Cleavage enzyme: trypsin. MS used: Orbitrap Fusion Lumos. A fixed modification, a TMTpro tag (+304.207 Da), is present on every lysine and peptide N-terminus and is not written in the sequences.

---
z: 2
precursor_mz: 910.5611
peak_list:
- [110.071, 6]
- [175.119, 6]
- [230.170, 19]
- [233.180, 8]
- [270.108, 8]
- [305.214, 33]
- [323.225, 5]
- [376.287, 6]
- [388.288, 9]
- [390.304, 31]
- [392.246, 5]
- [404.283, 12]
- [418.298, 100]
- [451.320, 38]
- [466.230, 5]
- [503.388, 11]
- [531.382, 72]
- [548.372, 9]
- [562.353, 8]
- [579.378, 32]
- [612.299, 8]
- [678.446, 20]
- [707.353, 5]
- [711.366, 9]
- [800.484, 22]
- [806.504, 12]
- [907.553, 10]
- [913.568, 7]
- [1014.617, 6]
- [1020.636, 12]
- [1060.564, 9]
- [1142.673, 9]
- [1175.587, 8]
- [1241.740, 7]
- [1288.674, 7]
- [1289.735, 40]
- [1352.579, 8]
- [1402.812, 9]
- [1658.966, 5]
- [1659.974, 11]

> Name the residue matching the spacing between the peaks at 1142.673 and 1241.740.
gap=99.067; residue=valine (V); residue mass=99.068

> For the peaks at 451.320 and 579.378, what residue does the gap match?
Here the gap is 128.058, a match for glutamine (Q) with its residue mass of 128.059.

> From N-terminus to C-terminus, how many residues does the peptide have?
Residue count: 11.

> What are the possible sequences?
LLPGDLTQVQK (high, 99%)

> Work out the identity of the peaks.
270.108 is int. PGD, 305.214 is whole tag, 390.304 is a1+, 418.298 is b1+, 451.320 is y1+, 503.388 is a2+, 531.382 is b2+, 562.353 is y2-NH3+, 579.378 is y2+, 612.299 is int. PGDLTQ, 678.446 is y3+, 800.484 is b5+, 806.504 is y4+, 907.553 is y5+, 913.568 is b6+, 1014.617 is b7+, 1020.636 is y6+, 1142.673 is b8+, 1241.740 is b9+, 1289.735 is y9+, 1402.812 is y10+

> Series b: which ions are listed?
b1, b2, b5, b6, b7, b8 and b9.

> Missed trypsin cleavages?
Missed cleavages: none.